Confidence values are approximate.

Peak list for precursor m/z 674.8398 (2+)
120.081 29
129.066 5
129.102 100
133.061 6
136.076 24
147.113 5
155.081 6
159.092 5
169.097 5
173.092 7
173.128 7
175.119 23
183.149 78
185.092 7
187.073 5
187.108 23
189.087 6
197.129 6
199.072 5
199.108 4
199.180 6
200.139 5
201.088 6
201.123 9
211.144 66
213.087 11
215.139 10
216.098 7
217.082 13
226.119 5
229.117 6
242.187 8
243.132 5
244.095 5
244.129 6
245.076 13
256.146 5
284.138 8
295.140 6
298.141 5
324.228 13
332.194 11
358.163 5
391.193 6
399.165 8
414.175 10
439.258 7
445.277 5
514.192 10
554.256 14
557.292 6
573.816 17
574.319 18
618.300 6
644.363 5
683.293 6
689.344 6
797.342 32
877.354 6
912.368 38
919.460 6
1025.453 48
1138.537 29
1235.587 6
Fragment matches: y1 = 175.119, y3 = 391.193, y4 = 554.256, y5 = 683.293, y6 = 797.342, y7 = 912.368, y8 = 1025.453, y9 = 1138.537, y10 = 1235.587, y10^2 = 618.300, b2 = 211.144, b3 = 324.228, a2 = 183.149, internal SE-CO = 189.087, internal SE-H2O = 199.072, internal LD-CO = 201.123, internal NE-CO = 216.098, internal SE = 217.082, internal LD = 229.117, internal NE = 244.095, internal PLLD = 439.258, imm(Y) = 136.076
Candidates:
* LPLLDNEYSER 99%
Mods: none
Theoretical neutral mass: 1347.6670 Da
Cleavages seen: 9 of 10
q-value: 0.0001
Specificity: one end was not made by the enzyme
Order taken from the database: S9-E10

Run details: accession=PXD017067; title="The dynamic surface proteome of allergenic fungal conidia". Experimental condition: organism: Alternaria alternata; material: resting conidia. The proteins were cleaved with trypsin. Spectra were acquired on Q Exactive.